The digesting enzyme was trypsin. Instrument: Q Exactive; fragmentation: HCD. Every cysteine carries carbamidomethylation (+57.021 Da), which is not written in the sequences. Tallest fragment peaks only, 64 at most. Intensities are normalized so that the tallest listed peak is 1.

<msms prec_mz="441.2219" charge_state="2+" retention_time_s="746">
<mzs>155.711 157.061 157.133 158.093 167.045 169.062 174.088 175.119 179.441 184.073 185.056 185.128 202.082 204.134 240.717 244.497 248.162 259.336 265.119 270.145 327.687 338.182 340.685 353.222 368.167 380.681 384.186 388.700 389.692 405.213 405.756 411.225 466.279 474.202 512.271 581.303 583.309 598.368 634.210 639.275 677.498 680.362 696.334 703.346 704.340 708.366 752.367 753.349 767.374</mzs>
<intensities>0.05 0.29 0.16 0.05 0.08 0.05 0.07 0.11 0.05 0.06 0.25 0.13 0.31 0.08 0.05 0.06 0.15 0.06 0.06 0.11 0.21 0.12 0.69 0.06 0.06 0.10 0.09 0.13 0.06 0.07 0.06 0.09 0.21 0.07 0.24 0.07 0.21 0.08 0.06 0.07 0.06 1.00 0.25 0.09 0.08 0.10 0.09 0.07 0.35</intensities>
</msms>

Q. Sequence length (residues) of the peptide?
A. Number of residues: 8.

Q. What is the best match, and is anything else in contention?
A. SNPATYTK [very high, 99%]

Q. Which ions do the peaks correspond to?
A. y2 +TK at 248.162, y3 +Y at 411.225, y4 +T at 512.271, y5 +A at 583.309, y6 +P at 680.362, y6++ at 340.685, b2 +SN at 202.082, y7-H2O++ at 388.700, b2-H2O at 184.073, b2-NH3 at 185.056, a2 at 174.088, TY internal at 265.119, PAT internal at 270.145, NPAT internal at 384.186
Likely interfering peptide: IADDYRK (2+, m/z 440.73): b2 at 185.128, y3 at 466.279, y4 at 581.303, y5 at 696.334, y6 at 767.374